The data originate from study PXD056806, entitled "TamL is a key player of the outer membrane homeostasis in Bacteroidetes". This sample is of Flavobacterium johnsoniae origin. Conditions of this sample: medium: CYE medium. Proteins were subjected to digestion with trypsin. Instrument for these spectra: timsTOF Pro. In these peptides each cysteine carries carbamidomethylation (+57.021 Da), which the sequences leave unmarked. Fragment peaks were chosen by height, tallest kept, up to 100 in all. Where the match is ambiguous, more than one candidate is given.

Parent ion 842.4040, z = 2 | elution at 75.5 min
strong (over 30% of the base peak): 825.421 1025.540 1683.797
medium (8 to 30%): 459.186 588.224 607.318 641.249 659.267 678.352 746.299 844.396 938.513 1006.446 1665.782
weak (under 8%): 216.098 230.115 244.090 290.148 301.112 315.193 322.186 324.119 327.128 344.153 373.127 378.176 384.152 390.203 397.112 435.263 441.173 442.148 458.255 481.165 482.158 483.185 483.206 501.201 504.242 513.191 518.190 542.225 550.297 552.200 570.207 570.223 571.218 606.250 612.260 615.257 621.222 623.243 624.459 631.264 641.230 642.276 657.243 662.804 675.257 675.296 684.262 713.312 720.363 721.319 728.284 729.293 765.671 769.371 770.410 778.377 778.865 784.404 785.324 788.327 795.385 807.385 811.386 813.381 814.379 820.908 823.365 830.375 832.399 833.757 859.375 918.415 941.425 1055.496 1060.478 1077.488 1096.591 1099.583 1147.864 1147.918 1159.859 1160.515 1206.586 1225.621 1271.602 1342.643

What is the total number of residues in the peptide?
It has 17 residues.

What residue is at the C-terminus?
Arginine (R)

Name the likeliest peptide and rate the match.
  AGTGGDEASIFAGDLFR, very high, 99%

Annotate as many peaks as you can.
322.186 = y2+ | 435.263 = y3+ | 550.297 = y4+ | 607.318 = y5+ | 678.352 = y6+ | 825.421 = y7+ | 938.513 = y8+ | 1025.540 = y9+ | 1096.591 = y10+ | 1225.621 = y11+ | 778.377 = y15++ | 230.115 = b3+ | 344.153 = b5+ | 459.186 = b6+ | 588.224 = b7+ | 659.267 = b8+ | 746.299 = b9+ | 859.375 = b10+ | 1006.446 = b11+ | 1077.488 = b12+ | 769.371 = y15-H2O++ | 441.173 = b6-H2O+ | 570.223 = b7-H2O+ | 641.249 = b8-H2O+ | 728.284 = b9-H2O+ | 631.264 = a8+ | 1683.797 = precursor+ | 216.098 = GTG internal | 244.090 = AGD internal

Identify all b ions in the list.
b3, b5, b6, b7, b8, b9, b10, b11 and b12.